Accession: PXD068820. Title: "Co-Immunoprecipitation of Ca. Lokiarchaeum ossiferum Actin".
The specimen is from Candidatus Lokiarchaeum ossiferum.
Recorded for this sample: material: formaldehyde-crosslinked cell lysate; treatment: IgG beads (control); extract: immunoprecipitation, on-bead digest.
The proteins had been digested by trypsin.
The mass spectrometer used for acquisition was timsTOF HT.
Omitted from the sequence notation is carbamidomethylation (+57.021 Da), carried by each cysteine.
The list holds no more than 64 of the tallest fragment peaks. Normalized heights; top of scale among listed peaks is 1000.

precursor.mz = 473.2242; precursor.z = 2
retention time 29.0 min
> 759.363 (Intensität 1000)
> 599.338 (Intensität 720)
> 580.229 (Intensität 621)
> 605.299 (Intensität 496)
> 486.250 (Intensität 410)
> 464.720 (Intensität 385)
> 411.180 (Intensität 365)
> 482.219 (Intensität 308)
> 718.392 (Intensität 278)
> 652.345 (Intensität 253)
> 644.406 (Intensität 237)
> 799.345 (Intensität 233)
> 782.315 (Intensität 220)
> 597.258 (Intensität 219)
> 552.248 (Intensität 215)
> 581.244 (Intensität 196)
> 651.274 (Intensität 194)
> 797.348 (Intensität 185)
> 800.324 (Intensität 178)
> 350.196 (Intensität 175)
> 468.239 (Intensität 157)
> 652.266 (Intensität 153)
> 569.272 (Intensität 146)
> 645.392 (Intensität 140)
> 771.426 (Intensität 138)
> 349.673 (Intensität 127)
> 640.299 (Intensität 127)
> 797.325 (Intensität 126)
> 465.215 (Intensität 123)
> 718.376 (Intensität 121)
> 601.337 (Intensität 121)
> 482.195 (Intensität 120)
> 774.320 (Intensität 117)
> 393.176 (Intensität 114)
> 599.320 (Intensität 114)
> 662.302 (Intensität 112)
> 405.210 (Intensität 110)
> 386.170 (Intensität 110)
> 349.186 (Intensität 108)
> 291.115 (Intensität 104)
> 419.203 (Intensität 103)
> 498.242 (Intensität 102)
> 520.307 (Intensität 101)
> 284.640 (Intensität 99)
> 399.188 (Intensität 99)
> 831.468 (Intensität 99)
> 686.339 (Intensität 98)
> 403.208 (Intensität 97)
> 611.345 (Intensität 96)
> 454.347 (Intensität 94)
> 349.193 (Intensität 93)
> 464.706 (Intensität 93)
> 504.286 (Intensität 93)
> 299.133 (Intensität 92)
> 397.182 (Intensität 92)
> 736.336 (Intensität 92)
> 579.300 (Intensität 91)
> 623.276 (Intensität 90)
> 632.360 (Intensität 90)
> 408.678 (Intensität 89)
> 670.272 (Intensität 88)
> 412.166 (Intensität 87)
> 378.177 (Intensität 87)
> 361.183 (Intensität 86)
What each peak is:
mz,ion
349.193,y3+
486.250,y4+
599.338,y5+
759.363,y6+
597.258,b4+
299.133,b4++
799.345,b6+
468.239,y4-H2O+
464.706,precursor-NH3++
411.180,int(CIH)
482.219,int(CIHA)
Sequence: WCIHAMK [confident, 98%]
Precursor mass error: -2.3 ppm | Bonds covered: 5 of 6 | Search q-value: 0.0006 | Organism: Candidatus Lokiarchaeum